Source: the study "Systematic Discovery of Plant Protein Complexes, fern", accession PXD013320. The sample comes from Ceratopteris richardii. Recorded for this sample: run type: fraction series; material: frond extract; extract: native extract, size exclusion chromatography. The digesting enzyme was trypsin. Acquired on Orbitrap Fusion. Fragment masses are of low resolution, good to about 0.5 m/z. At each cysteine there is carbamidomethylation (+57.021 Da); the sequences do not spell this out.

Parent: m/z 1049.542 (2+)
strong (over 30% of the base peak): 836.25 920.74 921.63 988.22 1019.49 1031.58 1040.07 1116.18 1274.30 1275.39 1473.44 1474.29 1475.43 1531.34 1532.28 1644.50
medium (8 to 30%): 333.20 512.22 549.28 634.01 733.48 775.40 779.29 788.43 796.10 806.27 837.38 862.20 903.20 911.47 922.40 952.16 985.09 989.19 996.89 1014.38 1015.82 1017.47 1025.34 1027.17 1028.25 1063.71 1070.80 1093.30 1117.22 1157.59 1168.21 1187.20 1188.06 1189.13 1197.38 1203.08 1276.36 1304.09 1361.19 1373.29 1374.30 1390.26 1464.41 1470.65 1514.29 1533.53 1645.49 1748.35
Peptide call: EKPVIGTVSAAGPGTVGEDGTR (confidence 0.99)
Modified residues: none
Molecular formula: C88H148N26O33
Calculated monoisotopic mass: 2097.0702 Da
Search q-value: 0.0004
Taxon: Ceratopteris richardii
Observed mass: 2097.069 Da
Residues whose order the peaks leave open: E1-K2, P3-V4, A11-G12, P13-V16, G17-R22
Fragment assignments:
ion	m/z
y6	634.01
a8	796.10
b8-H2O	806.27
y20++	920.74
y10	988.22
y10 isotope	989.19
a11	1025.34
y11-H2O	1027.17
y11-H2O isotope	1028.25
precursor-H2O++	1040.07
b12-NH3	1093.30
y12	1116.18
y12 isotope	1117.22
y13	1187.20
y13 isotope	1188.06
y14	1274.30
y15	1373.29
b16	1464.41
y16	1474.29
y16 isotope	1475.43
y17	1531.34
y17 isotope	1532.28
y18	1644.50
y18 isotope	1645.49